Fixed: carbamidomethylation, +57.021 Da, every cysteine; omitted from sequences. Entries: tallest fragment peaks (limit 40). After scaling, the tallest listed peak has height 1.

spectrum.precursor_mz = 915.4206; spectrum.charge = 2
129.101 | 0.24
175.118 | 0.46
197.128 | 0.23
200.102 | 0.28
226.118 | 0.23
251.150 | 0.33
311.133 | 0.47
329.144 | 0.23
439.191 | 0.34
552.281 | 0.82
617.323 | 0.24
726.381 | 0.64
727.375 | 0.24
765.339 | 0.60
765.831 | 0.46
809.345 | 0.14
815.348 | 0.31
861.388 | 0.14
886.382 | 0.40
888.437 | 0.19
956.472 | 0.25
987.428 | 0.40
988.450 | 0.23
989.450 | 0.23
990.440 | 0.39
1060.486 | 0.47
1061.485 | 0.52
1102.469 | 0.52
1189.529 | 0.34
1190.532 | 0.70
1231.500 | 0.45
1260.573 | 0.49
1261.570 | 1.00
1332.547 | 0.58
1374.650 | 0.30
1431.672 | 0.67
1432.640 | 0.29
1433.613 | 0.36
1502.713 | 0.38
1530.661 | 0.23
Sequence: EAQAGLAEAQEDLEAER, high
PTMs: none; Calculated mass: 1828.8439 Da; Explained intensity: 30%; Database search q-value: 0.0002; Taxon: Mus musculus; Order not shown by the fragments: E1-Q3, A4-L6, E11-D12, L13-E16
Fragment annotation:
| m/z | ion |
|---|---|
| 175.118 | y1+ |
| 311.133 | b3-H2O+ |
| 329.144 | b3+ |
| 439.191 | b5-H2O+ |
| 552.281 | b6-H2O+ |
| 617.323 | y5+ |
| 861.388 | y7+ |
| 989.450 | y8+ |
| 1060.486 | y9+ |
| 1061.485 | y9+ isotope |
| 1189.529 | y10+ |
| 1260.573 | y11+ |

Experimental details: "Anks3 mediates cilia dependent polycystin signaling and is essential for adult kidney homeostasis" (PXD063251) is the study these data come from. The origin of the sample is Mus musculus. Recorded for this sample: strain: Pkd1 flox/flox; Pax8rtTA; TetOCre; material: primary kidney cell culture; extract: anti-Anks3 immunoprecipitate, 75 kDa gel band. Enzymatic digestion was performed using trypsin. Instrument of acquisition: Q Exactive Plus.